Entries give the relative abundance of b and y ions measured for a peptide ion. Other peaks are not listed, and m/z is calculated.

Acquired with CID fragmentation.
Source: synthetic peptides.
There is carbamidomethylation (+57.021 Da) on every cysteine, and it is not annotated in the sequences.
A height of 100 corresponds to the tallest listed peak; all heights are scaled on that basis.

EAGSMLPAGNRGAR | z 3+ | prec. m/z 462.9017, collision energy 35
- 175.119 1% (y1)
- 201.087 1% (b2)
- 230.143 1% (y4²⁺)
- 246.156 1% (y2)
- 258.108 1% (b3)
- 287.164 1% (y5²⁺)
- 303.178 1% (y3)
- 315.675 3% (y6²⁺)
- 345.140 1% (b4)
- 351.194 1% (y7²⁺)
- 399.720 100% (y8²⁺)
- 456.262 83% (y9²⁺)
- 459.279 1% (y4)
- 476.181 1% (b5)
- 521.782 54% (y10²⁺)
- 565.298 3% (y11²⁺)
- 571.275 37% (b12²⁺)
- 573.322 3% (y5)
- 589.265 1% (b6)
- 593.809 13% (y12²⁺)
- 629.328 1% (y13²⁺)
- 630.343 1% (y6)
- 686.318 1% (b7)
- 757.355 1% (b8)
- 814.376 1% (b9)
- 911.517 1% (y9)

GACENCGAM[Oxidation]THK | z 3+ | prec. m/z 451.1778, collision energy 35
- 129.066 1% (b2)
- 147.113 1% (y1)
- 193.113 1% (y3²⁺)
- 266.631 1% (y4²⁺)
- 284.172 1% (y2)
- 289.096 5% (b3)
- 302.150 1% (y5²⁺)
- 330.660 1% (y6²⁺)
- 385.219 1% (y3)
- 410.676 1% (y7²⁺)
- 418.139 1% (b4)
- 467.697 5% (y8²⁺)
- 532.182 30% (b5)
- 532.218 30% (y9²⁺)
- 532.255 30% (y4)
- 603.292 7% (y5)
- 612.234 100% (y10²⁺)
- 647.752 1% (y11²⁺)
- 660.313 1% (y6)
- 692.213 1% (b6)
- 749.234 1% (b7)
- 820.271 1% (b8)
- 820.344 1% (y7)
- 934.387 1% (y8)

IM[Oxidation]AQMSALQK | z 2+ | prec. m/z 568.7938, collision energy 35
- 261.127 14% (b2)
- 273.666 1% (y5²⁺)
- 275.171 4% (y2)
- 332.164 8% (b3)
- 339.186 1% (y6²⁺)
- 388.255 5% (y3)
- 403.215 1% (y7²⁺)
- 459.293 7% (y4)
- 460.222 8% (b4)
- 512.252 18% (y9²⁺)
- 546.325 18% (y5)
- 591.263 4% (b5)
- 677.365 21% (y6)
- 678.295 6% (b6)
- 749.332 4% (b7)
- 805.424 16% (y7)
- 862.416 5% (b8)
- 876.461 100% (y8)
- 990.475 6% (b9)
- 1023.496 4% (y9)

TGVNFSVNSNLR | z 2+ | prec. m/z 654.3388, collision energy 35
- 258.145 5% (b3)
- 288.203 3% (y2)
- 372.188 8% (b4)
- 395.214 1% (y7²⁺)
- 402.246 8% (y3)
- 468.749 1% (y8²⁺)
- 489.278 17% (y4)
- 519.256 21% (b5)
- 525.770 8% (y9²⁺)
- 575.304 12% (y10²⁺)
- 603.321 48% (y5)
- 603.815 48% (y11²⁺)
- 606.288 5% (b6)
- 702.389 32% (y6)
- 705.357 8% (b7)
- 789.421 100% (y7)
- 819.400 4% (b8)
- 906.432 2% (b9)
- 936.490 39% (y8)
- 1020.474 2% (b10)
- 1050.533 38% (y9)
- 1133.559 4% (b11)
- 1149.601 1% (y10)
- 1206.623 1% (y11)

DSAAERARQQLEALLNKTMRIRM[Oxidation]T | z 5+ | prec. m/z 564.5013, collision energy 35
- 203.066 1% (b2)
- 212.105 1% (y3²⁺)
- 231.467 1% (y5³⁺)
- 267.101 1% (y2)
- 274.103 1% (b3)
- 275.147 1% (y6³⁺)
- 286.479 1% (b8³⁺)
- 315.646 1% (b6²⁺)
- 329.165 1% (b9³⁺)
- 345.140 1% (b4)
- 351.164 4% (b7²⁺)
- 351.528 4% (y8³⁺)
- 371.851 3% (b10³⁺)
- 389.543 4% (y9³⁺)
- 409.546 2% (b11³⁺)
- 412.217 2% (y6²⁺)
- 423.202 2% (y3)
- 427.237 10% (y10³⁺)
- 429.215 3% (b8²⁺)
- 452.560 6% (b12³⁺)
- 462.741 14% (y7²⁺)
- 464.932 10% (y11³⁺)
- 474.183 2% (b5)
- 476.239 5% (b13³⁺)
- 488.611 26% (y12³⁺)
- 493.244 4% (b9²⁺)
- 513.934 3% (b14³⁺)
- 526.789 13% (y8²⁺)
- 536.286 9% (y4)
- 557.273 7% (b10²⁺)
- 583.810 37% (y9²⁺)
- 589.643 3% (b16³⁺)
- 613.815 19% (b11²⁺)
- 630.284 3% (b6)
- 632.341 10% (b17³⁺)
- 640.352 56% (y10²⁺)
- 666.024 5% (b18³⁺)
- 678.337 33% (b12²⁺)
- 692.387 4% (y5)
- 696.894 21% (y11²⁺)
- 706.726 2% (y17³⁺)
- 709.704 1% (b19³⁺)
- 713.855 100% (b13²⁺)
- 730.405 1% (y18³⁺)
- 732.413 29% (y12²⁺)
- 761.738 9% (b20³⁺)
- 770.397 80% (b14²⁺)
- 782.439 1% (y19³⁺)
- 796.934 6% (y13²⁺)
- 799.432 1% (b21³⁺)
- 823.428 1% (y6)
- 825.453 1% (y20³⁺)
- 826.939 14% (b15²⁺)
- 849.132 1% (y21³⁺)
- 851.466 1% (b22³⁺)
- 853.476 1% (y14²⁺)
- 857.422 1% (b8)
- 883.961 6% (b16²⁺)
- 900.478 1% (b23³⁺)
- 917.505 1% (y15²⁺)
- 924.475 1% (y7)
- 981.535 1% (y16²⁺)
- 985.481 1% (b9)
- 998.532 1% (b18²⁺)
- 1113.540 1% (b10)
- 1355.666 1% (b12)
- 1392.781 1% (y11)